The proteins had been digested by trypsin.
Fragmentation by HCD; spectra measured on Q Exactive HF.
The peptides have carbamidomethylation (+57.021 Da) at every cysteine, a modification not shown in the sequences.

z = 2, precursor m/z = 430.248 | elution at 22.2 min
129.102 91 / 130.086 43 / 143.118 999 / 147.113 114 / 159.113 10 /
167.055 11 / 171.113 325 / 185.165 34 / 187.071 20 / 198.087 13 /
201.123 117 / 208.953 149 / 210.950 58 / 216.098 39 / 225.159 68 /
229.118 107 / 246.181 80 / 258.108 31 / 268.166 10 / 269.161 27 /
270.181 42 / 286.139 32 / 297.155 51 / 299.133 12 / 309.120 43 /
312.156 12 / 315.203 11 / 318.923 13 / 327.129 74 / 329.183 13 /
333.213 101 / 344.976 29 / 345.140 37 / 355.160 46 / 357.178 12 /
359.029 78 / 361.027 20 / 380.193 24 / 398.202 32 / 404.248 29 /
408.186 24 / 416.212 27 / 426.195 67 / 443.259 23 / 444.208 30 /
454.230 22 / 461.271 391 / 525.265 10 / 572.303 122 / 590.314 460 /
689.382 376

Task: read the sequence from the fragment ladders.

Precursor m/z = 430.248, charge = 2+, neutral mass = 858.481 Da.

In the y series, reading runs from the C-terminus and begins at water plus a proton (19.018):
y1 147.113: +128.095 = K
y2 246.181: +99.068 = V
y3 333.213: +87.032 = S
y4 404.248: +71.035 = A
y5 461.271: +57.023 = G
y6 590.314: +129.043 = E
y7 689.382: +99.068 = V
Last y -> MH+ (whole peptide): 170.11 = a gap that fits A + V, or G + L/I (order open)

Starting from a proton (1.007), the b series reads from the N-terminus:
b2 171.113: +170.106 = a gap that fits A + V, or G + L/I (order open)
b3 270.181: +99.068 = V

These steps get as far as [gap 170.106]VEGASVK, leaving the gaps open.

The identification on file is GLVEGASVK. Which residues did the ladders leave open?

GL accounts for the 170.106 gap (calc. 170.106).
The whole peptide comes to 858.481 Da, against 858.481 measured.

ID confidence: confident
Labelled peaks:
147.113: y1
246.181: y2
333.213: y3
404.248: y4
461.271: y5
590.314: y6
689.382: y7
171.113: b2
270.181: b3
129.102: y1-H2O
130.086: y1-NH3
315.203: y3-H2O
443.259: y5-H2O
572.303: y6-H2O
143.118: a2
187.071: internal-EG
198.087: internal-GAS-H2O
201.123: internal-VE-CO
216.098: internal-GAS
229.118: internal-VE
258.108: internal-EGA
286.139: internal-VEG
345.140: internal-EGAS
357.178: internal-VEGA